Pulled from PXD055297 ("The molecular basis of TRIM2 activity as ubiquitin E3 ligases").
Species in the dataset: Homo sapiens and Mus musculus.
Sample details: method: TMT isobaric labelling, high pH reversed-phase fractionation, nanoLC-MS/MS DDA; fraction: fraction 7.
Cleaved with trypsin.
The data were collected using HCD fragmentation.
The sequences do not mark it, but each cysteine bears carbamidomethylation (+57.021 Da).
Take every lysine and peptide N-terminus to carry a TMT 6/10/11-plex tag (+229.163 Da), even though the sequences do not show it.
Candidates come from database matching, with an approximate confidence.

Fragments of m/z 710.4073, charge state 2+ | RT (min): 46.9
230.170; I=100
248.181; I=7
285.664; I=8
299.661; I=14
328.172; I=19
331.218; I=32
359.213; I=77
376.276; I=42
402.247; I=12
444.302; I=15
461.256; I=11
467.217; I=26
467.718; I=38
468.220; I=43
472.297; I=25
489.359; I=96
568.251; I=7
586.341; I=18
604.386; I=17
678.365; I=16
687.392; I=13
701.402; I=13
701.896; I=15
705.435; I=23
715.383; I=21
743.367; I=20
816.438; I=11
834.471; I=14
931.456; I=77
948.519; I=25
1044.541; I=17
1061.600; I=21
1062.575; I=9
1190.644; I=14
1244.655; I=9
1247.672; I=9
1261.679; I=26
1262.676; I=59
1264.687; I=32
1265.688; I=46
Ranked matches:
1) EINETDLK (0.99)
Error: -1.6 ppm | Bond coverage: 7 of 7 | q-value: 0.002 | Source protein: Amino acid transporter heavy chain SLC3A2 (Slc3a2, P10852) | Location: 164-171 | Residues the ladder does not order: none
Fragment assignments: 376.28 = y1 +K; 489.36 = y2 +L; 604.39 = y3 +D; 705.44 = y4 +T; 834.47 = y5 +E; 948.52 = y6 +N; 1061.60 = y7 +I; 359.21 = b1 +E; 472.30 = b2 +I; 586.34 = b3 +N; 715.38 = b4 +E; 931.46 = b6 +TD; 1044.54 = b7 +L; 331.22 = a1; 444.30 = a2; 687.39 = a4; 701.40 = parent-H2O^2; 701.90 = parent-NH3^2; 230.17 = intact tag